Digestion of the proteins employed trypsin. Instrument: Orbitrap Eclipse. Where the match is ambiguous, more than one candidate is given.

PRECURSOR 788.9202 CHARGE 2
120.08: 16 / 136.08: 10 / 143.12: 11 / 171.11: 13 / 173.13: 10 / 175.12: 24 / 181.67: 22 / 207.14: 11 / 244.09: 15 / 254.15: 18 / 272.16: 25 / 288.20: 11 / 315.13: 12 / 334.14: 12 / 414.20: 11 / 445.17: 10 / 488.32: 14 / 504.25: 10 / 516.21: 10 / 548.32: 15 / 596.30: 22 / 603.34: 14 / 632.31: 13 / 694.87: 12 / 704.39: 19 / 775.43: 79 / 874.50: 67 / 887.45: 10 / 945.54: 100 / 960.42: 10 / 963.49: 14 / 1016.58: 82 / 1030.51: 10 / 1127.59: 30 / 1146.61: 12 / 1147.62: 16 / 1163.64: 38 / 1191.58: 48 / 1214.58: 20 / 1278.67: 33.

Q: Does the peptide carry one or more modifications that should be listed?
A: No, none to report.

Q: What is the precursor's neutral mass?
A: Neutral mass = 2 × (m/z − 1.00728) = 1575.826 Da.

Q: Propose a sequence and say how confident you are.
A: {"VAQDFAAVATDLVTR": "firm"}

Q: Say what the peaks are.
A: 120.08: imm. F | 143.12: a2 | 171.11: b2 | 175.12: y1 | 244.09: internal QD | 254.15: internal VAT-H2O | 272.16: internal VAT | 315.13: internal AQD | 334.14: internal DFA | 414.20: b4 | 488.32: y4 | 694.87: y13-H2O++ | 704.39: y6 | 775.43: y7 | 874.50: y8 | 945.54: y9 | 1016.58: y10 | 1146.61: y11-NH3 | 1147.62: y11-NH3 isotope | 1163.64: y11 | 1278.67: y12

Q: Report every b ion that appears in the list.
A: b2 and b4.

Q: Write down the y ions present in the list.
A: y1, y4, y6, y7, y8, y9, y10, y11 and y12.